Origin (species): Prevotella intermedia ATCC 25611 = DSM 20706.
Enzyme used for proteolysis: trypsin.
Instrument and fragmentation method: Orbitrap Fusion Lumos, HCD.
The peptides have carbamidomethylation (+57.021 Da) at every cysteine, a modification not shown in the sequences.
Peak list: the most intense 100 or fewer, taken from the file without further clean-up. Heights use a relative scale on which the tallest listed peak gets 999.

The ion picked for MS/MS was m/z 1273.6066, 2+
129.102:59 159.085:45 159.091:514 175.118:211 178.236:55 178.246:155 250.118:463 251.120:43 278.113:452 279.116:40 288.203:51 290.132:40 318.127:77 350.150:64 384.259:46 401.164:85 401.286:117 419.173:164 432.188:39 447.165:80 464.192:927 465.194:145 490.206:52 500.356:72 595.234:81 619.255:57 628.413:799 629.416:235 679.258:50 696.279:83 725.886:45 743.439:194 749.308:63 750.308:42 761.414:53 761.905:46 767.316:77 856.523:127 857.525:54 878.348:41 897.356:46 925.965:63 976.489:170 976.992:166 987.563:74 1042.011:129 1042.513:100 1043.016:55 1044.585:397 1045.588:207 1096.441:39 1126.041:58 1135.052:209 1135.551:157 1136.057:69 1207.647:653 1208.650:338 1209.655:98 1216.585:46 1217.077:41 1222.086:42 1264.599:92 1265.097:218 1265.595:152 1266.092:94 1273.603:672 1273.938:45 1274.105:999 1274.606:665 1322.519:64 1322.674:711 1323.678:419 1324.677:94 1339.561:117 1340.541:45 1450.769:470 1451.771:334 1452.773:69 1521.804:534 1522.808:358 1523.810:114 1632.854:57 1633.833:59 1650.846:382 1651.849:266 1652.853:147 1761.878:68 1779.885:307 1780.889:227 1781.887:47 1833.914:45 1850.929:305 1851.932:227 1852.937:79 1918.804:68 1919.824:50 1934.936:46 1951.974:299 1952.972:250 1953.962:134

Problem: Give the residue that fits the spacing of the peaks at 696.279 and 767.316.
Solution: That is a gap of 71.037, so it matches alanine (A) (residue mass 71.037).

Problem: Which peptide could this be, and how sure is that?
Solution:
  NYWMTAEEAKDYGMIDQVLIR, probability 0.99

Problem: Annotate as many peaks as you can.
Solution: y(1) (175.118) | y(2) (288.203) | y(3) (401.286) | y(4) (500.356) | y(5) (628.413) | y(6) (743.439) | y(7) (856.523) | y(8) (987.563) | y(9) (1044.585) | y(10) (1207.647) | y(11) (1322.674) | y(12) (1450.769) | y(12)++ (725.886) | y(13) (1521.804) | y(13)++ (761.414) | y(14) (1650.846) | y(15) (1779.885) | y(16) (1850.929) | y(16)++ (925.965) | y(17) (1951.974) | y(17)++ (976.489) | y(18)++ (1042.011) | y(19)++ (1135.052) | y(20)++ (1216.585) | b(2) (278.113) | b(3) (464.192) | b(4) (595.234) | b(5) (696.279) | b(6) (767.316) | b(9) (1096.441) | b(11) (1339.561) | b(16) (1918.804) | y(3)-NH3 (384.259) | y(14)-NH3 (1633.833) | y(15)-H2O (1761.878) | y(16)-NH3 (1833.914) | y(17)-NH3 (1934.936) | y(19)-H2O++ (1126.041) | b(3)-NH3 (447.165) | b(5)-NH3 (679.258) | b(6)-H2O (749.308) | b(7)-H2O (878.348) | a(2) (250.118) | prec-H2O++ (1264.599) | prec-NH3++ (1265.097) | prec++ (1273.603) | WM-CO internal (290.132) | WM internal (318.127) | YW internal (350.150) | AEEA internal (401.164) | WMT internal (419.173) | Imm-W (159.091) | a(2) M+1 (251.120) | b(2) M+1 (279.116) | b(3) M+1 (465.194) | y(5) M+1 (629.416) | b(6)-H2O M+1 (750.308) | y(7) M+1 (857.525) | y(17)++ M+1 (976.992) | y(18)++ M+1 (1042.513) | y(18)++ M+2 (1043.016) | y(9) M+1 (1045.588) | y(19)++ M+1 (1135.551) | y(19)++ M+2 (1136.057) | y(10) M+1 (1208.650) | y(10) M+2 (1209.655) | y(20)++ M+1 (1217.077) | prec-NH3++ M+1 (1265.595) | prec-NH3++ M+2 (1266.092) | prec++ M+1 (1274.105) | prec++ M+2 (1274.606) | y(11) M+1 (1323.678) | y(11) M+2 (1324.677) | y(12) M+1 (1451.771) | y(12) M+2 (1452.773) | y(13) M+1 (1522.808) | y(13) M+2 (1523.810) | y(14) M+1 (1651.849) | y(14) M+2 (1652.853) | y(15) M+1 (1780.889) | y(15) M+2 (1781.887) | y(16) M+1 (1851.932) | y(16) M+2 (1852.937) | b(16) M+1 (1919.824) | y(17) M+1 (1952.972) | y(17) M+2 (1953.962)

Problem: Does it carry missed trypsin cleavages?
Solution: Yes, 1: after K10.

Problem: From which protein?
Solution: ATP-dependent Clp protease proteolytic subunit (clpP, A0A1P8JMP6), residues 199 to 219.

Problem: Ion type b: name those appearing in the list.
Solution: b2, b3, b4, b5, b6, b9, b11 and b16.